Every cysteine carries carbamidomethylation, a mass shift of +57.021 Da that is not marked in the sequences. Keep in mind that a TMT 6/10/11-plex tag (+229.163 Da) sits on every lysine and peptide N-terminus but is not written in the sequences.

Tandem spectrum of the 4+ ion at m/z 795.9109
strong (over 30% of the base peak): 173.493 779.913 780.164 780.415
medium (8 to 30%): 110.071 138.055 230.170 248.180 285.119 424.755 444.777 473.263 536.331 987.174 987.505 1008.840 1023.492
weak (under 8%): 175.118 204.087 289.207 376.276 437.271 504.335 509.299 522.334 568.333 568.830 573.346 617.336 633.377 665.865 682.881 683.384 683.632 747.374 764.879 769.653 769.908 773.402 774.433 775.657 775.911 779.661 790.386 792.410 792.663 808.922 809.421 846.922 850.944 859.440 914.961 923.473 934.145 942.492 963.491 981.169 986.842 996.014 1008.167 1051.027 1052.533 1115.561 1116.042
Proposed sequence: SM(ox)VNTKPEQAEEESEEVREQK
Est. probability: 90%
Other contenders: nothing close
Modified residues: oxidation on M2
Chemical formula: C124[13C]12H225N32[15N]3O49S
Monoisotopic mass: 3179.6225 Da
Error: -2.5 ppm
Share of listed intensity explained: 48%
Bonds covered: 7 of 20
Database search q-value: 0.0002
Observed mass: 3179.614 Da
Order taken from the database: S1-K6, P7-E13, S14-E15, V17-R18
What each peak is: 780.415 parent-CH4SO^4 2nd isotope, 780.164 parent-CH4SO^4 isotope, 779.913 parent-CH4SO^4, 230.170 tag ion, 444.777 y(5)^2, 1023.492 y(15)^2, 633.377 y(3), 376.276 y(1), 617.336 y(8)^2, 509.299 y(6)^2, 568.830 b(6)^2 isotope, 568.333 b(6)^2, 289.207 a(1), 504.335 y(2)

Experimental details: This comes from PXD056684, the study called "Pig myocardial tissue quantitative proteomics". Sample organism: Sus scrofa domesticus. Myocardial proteins were digested with trypsin on 30K filters and labelled with TMT10plex. Peptides were separated on a 50 cm C18 nano-column with a 300 min gradient and analysed on an Orbitrap Fusion by DDA with HCD fragmentation. Sample details: strain: Large White; material: myocardial tissue. Digestion enzyme: trypsin. Run on Orbitrap Fusion, fragmented with HCD.